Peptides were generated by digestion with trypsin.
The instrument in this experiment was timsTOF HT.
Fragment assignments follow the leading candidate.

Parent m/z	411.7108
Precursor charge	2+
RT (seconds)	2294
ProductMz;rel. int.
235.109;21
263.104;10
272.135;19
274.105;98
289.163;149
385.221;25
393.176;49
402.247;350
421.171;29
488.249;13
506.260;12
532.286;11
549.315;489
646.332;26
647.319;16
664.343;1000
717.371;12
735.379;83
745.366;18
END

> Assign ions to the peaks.
289.163 is y3 +GGR, 402.247 is y4 +I, 549.315 is y5 +F, 664.343 is y6 +D, 735.379 is y7 +A, 274.105 is b3 +SAD, 421.171 is b4 +F, 272.135 is y3-NH3, 385.221 is y4-NH3, 532.286 is y5-NH3, 646.332 is y6-H2O, 647.319 is y6-NH3, 717.371 is y7-H2O, 393.176 is a4, 235.109 is internal-DF-CO, 263.104 is internal-DF

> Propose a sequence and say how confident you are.
SADFIGGR
P(correct): 0.99

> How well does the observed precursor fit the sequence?
The error is +4.7 ppm relative to the theoretical m/z of 411.7089.

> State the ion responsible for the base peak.
Ion y6 is the peak at m/z 664.343: the last 6 residues (DFIGGR), charge 1+.